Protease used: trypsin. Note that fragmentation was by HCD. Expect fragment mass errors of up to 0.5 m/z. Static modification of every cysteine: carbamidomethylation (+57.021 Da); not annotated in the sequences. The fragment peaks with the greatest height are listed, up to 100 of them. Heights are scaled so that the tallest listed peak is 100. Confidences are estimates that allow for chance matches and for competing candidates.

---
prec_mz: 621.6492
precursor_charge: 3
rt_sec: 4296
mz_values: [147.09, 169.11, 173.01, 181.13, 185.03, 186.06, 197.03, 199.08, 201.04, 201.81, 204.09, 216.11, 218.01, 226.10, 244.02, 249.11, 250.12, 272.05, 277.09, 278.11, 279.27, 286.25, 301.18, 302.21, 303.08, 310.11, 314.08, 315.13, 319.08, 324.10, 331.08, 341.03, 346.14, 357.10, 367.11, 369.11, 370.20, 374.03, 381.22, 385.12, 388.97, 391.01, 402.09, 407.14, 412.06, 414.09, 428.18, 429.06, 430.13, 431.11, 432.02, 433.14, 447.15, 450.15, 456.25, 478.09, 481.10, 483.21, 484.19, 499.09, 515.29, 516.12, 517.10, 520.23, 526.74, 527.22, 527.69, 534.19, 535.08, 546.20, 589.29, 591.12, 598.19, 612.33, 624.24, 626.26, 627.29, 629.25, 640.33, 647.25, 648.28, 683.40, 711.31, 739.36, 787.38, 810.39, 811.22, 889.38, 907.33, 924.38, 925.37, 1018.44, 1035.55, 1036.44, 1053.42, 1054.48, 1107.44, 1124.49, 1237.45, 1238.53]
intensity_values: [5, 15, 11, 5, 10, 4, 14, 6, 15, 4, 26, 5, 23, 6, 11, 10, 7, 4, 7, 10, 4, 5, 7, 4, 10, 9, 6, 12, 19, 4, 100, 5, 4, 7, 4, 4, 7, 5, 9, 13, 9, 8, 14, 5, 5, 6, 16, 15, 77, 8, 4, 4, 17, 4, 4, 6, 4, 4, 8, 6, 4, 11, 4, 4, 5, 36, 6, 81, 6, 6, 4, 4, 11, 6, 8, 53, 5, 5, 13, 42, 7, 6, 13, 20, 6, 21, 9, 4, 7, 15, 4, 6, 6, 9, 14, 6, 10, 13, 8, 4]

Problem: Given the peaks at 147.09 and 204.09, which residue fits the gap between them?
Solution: The residue mass of glycine (G) is 57.02, which matches the gap of 57.00.

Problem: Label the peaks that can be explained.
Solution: y_1 +K (147.09); y_2 +G (204.09); y_3 +D (319.08); y_4 +Q (447.15); y_5 +S (534.19); y_6 +L (647.25); y_6(2+) (324.10); y_8 +NY (924.38); y_10 +AE (1124.49); y_11 +L (1237.45); b_2 +CG (218.01); b_3 +L (331.08); b_4 +V (430.13); b_6 +PV (626.26); b_7 +L (739.36); y_3-H2O (301.18); y_5-H2O (516.12); y_6-H2O (629.25); y_10-NH3 (1107.44); a_3 (303.08); y_7 or b_8 (810.39); y_9-NH3 or b_10-NH3 (1036.44); y_9 or b_10 (1053.42); b_4 isotope (431.11); y_5-H2O isotope (517.10); y_5 isotope (535.08); b_6 isotope (627.29); y_6 isotope (648.28); y_8 isotope (925.37); y_11 isotope (1238.53)

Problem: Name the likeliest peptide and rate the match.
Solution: CGLVPVLAENYLSQDGK (confidence 0.99)